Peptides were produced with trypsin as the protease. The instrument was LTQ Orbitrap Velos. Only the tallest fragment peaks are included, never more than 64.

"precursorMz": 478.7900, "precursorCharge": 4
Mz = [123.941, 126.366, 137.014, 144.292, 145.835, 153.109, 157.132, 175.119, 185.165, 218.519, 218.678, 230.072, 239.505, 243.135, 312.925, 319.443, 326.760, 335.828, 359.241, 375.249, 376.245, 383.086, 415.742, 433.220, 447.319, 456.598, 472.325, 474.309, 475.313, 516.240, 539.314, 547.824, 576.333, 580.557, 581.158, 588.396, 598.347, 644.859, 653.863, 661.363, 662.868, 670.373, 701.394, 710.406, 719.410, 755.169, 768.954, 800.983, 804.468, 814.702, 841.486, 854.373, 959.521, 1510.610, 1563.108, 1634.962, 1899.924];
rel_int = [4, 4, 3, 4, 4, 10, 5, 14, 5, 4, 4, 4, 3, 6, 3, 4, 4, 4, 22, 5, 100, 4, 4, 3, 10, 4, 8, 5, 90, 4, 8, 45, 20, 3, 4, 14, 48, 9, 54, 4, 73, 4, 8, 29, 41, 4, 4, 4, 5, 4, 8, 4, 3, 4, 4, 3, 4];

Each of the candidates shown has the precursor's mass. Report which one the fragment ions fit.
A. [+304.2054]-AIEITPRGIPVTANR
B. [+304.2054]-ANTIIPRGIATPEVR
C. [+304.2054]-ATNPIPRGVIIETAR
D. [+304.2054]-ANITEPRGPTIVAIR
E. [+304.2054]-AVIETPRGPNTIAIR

E, that is, [+304.2054]-AVIETPRGPNTIAIR. b and y ion matches: 3 for A, 3 for B, 3 for C, 4 for D and 13 for E.

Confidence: 0.99
Marked peaks:
175.119  y1
243.135  internal-IE
359.241  y3
376.245  b1
447.319  a2
472.325  y4
475.313  b2
539.314  y10-17^2
547.824  y10^2
588.396  b3
598.347  y11^2
653.863  y12-18^2
662.868  y12^2
670.373  b10^2
710.406  y13-18^2
719.410  y13^2
768.954  y14^2
804.468  b13-17^2
841.486  y8